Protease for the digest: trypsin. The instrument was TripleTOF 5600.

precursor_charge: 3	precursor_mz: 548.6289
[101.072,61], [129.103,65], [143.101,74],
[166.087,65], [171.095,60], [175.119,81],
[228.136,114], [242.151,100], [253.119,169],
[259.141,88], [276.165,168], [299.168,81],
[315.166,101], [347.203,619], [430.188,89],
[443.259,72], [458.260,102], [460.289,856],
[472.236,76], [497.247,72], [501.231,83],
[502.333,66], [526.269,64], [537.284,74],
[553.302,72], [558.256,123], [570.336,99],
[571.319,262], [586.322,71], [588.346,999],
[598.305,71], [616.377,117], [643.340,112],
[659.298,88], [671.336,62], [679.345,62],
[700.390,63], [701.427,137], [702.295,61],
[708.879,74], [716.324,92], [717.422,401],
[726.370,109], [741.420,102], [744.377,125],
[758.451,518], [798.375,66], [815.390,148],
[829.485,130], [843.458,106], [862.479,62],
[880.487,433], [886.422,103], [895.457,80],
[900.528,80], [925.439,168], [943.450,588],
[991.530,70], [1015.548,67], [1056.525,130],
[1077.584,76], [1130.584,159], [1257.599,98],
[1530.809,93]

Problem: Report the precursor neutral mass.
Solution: 1642.865 Da, the result of (m/z minus 1.00728) times 3.

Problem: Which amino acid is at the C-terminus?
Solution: It is arginine (R).

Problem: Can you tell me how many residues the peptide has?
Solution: 16 amino acid residues.

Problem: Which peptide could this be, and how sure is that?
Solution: INSAKDDAAGLQIATR
Reliability: high

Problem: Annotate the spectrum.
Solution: y5 588.346, y4 460.289, y3 347.203, b10 943.450, y7 758.451, y5-NH3 571.319, b10-H2O 925.439, y2 276.165, y11 1130.584, b8 815.390, y6 701.427, y8 829.485, b11 1056.525, b2 228.136, b15-H2O²⁺ 726.370, b9 886.422, y7-NH3 741.420, b3 315.166, LQ internal 242.151, y5-H2O 570.336, y15 1530.809, y2-NH3 259.141, y1 175.119, y9 900.528, b10²⁺ 472.236, y14²⁺ 708.879, y4-NH3 443.259, y10 1015.548, b8-NH3 798.375, imm. Q 101.072

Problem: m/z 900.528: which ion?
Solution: The ion y9 gives the peak at m/z 900.528; it corresponds to the last 9 residues (AAGLQIATR), charge 1+.

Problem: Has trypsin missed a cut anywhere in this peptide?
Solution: missed=1; after K5.

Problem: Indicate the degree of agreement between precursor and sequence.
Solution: Referenced to the computed m/z of 548.6286, the error is +0.6 ppm.

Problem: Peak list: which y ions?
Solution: y1, y2, y3, y4, y5, y6, y7, y8, y9, y10, y11, y14 and y15.